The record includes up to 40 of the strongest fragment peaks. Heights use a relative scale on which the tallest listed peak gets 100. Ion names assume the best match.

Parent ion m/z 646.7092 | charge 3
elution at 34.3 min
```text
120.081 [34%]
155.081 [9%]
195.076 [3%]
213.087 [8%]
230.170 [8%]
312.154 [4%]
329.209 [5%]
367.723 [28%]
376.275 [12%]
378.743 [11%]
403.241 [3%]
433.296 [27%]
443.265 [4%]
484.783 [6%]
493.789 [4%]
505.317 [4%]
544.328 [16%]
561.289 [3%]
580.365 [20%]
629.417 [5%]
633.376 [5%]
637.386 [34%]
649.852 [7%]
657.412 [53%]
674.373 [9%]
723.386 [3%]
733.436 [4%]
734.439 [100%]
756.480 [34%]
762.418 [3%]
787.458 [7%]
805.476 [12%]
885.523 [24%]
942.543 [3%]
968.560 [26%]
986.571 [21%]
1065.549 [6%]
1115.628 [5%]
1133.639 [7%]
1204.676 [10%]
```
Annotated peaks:
immonium F 120.081
int(PG) 155.081
intact tag 230.170
y5(2+) 367.723
y1 376.275
y6(2+) 403.241
y2 433.296
b3 544.328
y3 580.365
a4 629.417
y4 637.386
b4 657.412
y5 734.439
b5 756.480
y6 805.476
b6 885.523
b7-H2O 968.560
b7 986.571
b8-H2O 1115.628
b8 1133.639
b9 1204.676
Candidates, best first:
#1 [+229.1629]-LSNLVETFAPGFGK[+229.1629] (confidence 99%)
Chemical formula: C85[13C]8H146N18[15N]2O24 | Theoretical neutral mass: 1937.1028 Da | Precursor mass error: +1.5 ppm | Share of listed intensity explained: 83% | Bond coverage: 11 of 13 | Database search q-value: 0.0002 | Neutral mass: 1937.106 Da
Likely also present: [+229.1629]-AMELIYDLEQEK[+229.1629] (3+, m/z 647.35): y2 505.317, b3 561.289, y3 633.376, b4 674.373, y4 762.418, b5 787.458, b7 1065.549

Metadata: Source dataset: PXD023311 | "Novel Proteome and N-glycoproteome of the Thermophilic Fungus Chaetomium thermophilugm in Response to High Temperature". This one is from Thermochaetoides thermophila. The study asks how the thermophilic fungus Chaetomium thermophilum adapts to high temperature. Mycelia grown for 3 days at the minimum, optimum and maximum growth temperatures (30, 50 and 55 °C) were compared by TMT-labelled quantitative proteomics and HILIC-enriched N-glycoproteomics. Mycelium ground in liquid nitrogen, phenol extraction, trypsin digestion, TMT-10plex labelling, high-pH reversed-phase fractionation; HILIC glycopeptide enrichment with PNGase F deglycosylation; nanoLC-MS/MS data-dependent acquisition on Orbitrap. Recorded for this sample: strain: CGMCC 3.17990; material: mycelium; medium: CCM medium; time: 3 days growth; temperature: 30, 50 and 55 °C mixed in one TMT set; fraction: 9. For digestion, trypsin was used. MS/MS on Q Exactive Plus, fragmentation by HCD.